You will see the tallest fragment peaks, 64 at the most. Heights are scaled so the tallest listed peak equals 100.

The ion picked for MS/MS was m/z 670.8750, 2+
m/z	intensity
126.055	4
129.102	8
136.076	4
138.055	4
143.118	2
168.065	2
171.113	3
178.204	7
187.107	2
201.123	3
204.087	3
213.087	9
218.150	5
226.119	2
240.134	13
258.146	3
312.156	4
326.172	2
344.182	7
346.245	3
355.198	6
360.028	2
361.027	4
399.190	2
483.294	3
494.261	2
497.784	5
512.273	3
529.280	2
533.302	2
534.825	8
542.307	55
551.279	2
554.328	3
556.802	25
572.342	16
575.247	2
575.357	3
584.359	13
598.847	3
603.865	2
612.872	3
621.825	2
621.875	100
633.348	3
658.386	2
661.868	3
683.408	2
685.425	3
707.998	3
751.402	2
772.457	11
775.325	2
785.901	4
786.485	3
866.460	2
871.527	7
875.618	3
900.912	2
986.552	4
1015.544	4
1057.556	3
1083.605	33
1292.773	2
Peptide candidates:
1. GSLPDVSLPEKKA	secure, 99%
Chemical formula: C59H101N15O20; Precursor mass error: +0.5 ppm; Cleavages seen: 10 of 12; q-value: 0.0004; Observed mass: 1339.735 Da; Order not shown by the fragments: G1-S2, K12-A13
Marked peaks: 542.307 (y10^2), 1083.605 (y10), 572.342 (y5), 240.134 (b3-H2O), 772.457 (y7), 871.527 (y8), 355.198 (b4), 218.150 (y2), 312.156 (internal-PDV), 986.552 (y9), 598.847 (y11^2), 346.245 (y3), 512.273 (internal-PDVSL), 685.425 (y6), 201.123 (y2-NH3), 483.294 (internal-PEKK), 554.328 (y5-H2O), 258.146 (b3), 661.868 (prec-H2O^2), 551.279 (b6-H2O), 399.190 (internal-PDVS), 533.302 (y10-H2O^2), 326.172 (internal-LPD), 751.402 (b8-H2O), 866.460 (b9)

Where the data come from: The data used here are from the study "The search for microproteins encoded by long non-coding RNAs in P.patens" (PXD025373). Taxon: Physcomitrium patens. Peptidomic mass spectrometry of the moss Physcomitrella patens was used to validate translation of small open reading frames predicted in long non-coding RNAs. Sample details: material: gametophore; extract: endogenous peptides. Digestion protocol: none (no protease). Precursors were fragmented using HCD; instrument: Q Exactive HF.